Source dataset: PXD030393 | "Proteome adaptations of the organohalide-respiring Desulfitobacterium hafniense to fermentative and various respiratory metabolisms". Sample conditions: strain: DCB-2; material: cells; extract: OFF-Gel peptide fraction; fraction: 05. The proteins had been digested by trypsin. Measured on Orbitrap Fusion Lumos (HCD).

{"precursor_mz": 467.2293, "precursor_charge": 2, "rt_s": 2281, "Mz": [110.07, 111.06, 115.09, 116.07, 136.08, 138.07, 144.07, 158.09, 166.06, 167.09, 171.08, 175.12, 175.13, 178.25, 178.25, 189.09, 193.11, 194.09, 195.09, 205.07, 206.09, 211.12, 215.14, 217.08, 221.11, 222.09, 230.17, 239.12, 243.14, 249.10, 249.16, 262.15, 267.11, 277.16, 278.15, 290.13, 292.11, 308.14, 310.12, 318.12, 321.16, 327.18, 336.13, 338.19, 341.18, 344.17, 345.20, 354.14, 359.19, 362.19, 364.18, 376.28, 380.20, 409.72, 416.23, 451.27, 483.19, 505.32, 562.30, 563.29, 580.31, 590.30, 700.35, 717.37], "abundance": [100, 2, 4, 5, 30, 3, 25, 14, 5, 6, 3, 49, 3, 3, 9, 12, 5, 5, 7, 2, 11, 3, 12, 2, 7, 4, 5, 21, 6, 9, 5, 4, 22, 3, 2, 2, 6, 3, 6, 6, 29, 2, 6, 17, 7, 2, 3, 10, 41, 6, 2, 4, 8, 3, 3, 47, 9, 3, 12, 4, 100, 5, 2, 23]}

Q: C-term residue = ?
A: Arginine, R.

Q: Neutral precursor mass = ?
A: With 1.00728 as the proton mass, (m/z − 1.00728) × 2 = 932.444 Da.

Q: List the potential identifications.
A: DTHEIYR - near certain

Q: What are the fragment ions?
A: H immonium (110.07), y4 (580.31), y1 (175.12), y3 (451.27), y5 2+ (359.19), Y immonium (136.08), y2-NH3 (321.16), y5 (717.37), internal HE (267.11), internal TH (239.12), y2 (338.19), y1-NH3 (158.09), y4-H2O (562.30), a2 (189.09), internal EI-CO (215.14), b3 (354.14), b4 (483.19), internal HE-H2O (249.10), internal HEI (380.20), internal TH-H2O (221.11), b3-H2O (336.13), internal HEI-H2O (362.19), internal EI (243.14), internal IY-CO (249.16), y4-NH3 (563.29), y6 2+ (409.72), internal IY (277.16), internal TH-CO (211.12), y5-NH3 (700.35), b2 (217.08)

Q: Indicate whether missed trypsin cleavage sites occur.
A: Zero missed sites.

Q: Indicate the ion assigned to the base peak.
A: m/z 110.07 is H immonium: the immonium ion of histidine.